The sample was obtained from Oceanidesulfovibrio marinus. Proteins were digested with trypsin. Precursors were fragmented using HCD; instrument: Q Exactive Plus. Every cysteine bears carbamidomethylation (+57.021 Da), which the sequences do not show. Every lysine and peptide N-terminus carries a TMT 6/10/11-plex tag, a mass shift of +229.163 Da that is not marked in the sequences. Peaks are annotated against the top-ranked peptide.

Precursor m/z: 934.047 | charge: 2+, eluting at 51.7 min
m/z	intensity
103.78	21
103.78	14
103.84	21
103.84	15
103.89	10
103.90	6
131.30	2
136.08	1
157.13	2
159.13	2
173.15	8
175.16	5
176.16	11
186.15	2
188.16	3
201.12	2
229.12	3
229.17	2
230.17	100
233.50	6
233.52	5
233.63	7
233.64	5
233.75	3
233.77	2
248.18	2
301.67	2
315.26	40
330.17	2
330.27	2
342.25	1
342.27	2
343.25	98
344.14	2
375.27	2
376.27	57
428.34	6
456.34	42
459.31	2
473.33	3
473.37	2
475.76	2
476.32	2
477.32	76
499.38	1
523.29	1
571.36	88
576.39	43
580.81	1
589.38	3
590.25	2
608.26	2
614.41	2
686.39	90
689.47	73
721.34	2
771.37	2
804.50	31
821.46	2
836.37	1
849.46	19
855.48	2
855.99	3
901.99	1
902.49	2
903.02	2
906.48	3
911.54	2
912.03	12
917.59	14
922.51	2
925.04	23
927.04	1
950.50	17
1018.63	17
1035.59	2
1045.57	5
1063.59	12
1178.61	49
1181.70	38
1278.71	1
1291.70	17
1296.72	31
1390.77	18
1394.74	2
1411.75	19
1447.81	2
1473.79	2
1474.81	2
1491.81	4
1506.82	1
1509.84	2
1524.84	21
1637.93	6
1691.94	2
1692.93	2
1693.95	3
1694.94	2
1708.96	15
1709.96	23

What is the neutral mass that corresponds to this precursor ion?
Neutral mass: 1866.079 Da; formula: (m/z − 1.00728) × 2.

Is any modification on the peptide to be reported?
Nope.

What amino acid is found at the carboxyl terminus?
K = lysine.

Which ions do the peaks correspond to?
- y1, 376.27
- y2, 477.32
- y3, 576.39
- y4, 689.47
- y5, 804.50
- y6, 917.59
- y7, 1018.63
- y8, 1181.70
- y9, 1296.72
- y10, 1411.75
- y11, 1524.84
- b1, 343.25
- b2, 456.34
- b3, 571.36
- b4, 686.39
- b5, 849.46
- b6, 950.50
- b7, 1063.59
- b8, 1178.61
- b9, 1291.70
- b10, 1390.77
- b11, 1491.81
- y2-H2O, 459.31
- y9-H2O, 1278.71
- y11-H2O, 1506.82
- b7-H2O, 1045.57
- b11-H2O, 1473.79
- a1, 315.26
- a2, 428.34
- a5, 821.46
- a6, 922.51
- a7, 1035.59
- precursor-H2O++, 925.04
- internal VT, 201.12
- internal ID, 229.12
- internal TID, 330.17
- internal IDD, 344.14
- immonium Y, 136.08
- intact tag, 230.17

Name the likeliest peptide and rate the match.
IIDDYTIDIVTK - 99%

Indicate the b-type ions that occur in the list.
b1, b2, b3, b4, b5, b6, b7, b8, b9, b10 and b11.

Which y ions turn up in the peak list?
y1, y2, y3, y4, y5, y6, y7, y8, y9, y10 and y11.